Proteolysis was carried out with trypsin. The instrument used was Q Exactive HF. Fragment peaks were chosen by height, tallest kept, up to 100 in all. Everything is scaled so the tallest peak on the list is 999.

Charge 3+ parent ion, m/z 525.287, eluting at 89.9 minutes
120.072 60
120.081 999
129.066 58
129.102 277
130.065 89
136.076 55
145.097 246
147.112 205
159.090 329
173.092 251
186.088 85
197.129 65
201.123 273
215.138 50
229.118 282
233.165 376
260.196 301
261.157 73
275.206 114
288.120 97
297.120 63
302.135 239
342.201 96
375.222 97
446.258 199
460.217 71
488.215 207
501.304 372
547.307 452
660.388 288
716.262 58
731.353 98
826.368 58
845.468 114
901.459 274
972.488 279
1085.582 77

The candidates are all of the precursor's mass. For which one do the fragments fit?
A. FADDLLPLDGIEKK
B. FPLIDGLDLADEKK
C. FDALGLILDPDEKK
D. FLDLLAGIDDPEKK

Candidate D.

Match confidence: confident
Fragment assignments: 120.081 imm F, 129.102 y1-H2O, 147.112 y1, 233.165 a2, 261.157 b2, 275.206 y2, 342.201 int. LDL, 501.304 y4, 731.353 y6, 901.459 y8, 972.488 y9, 1085.582 y10
Probable co-eluting peptide: TAEWIEGQITADLK (3+), giving 173.092 b2, 260.196 y2, 302.135 b3, 375.222 y3, 446.258 y4, 488.215 b4, 547.307 y5, 660.388 y6, 845.468 y8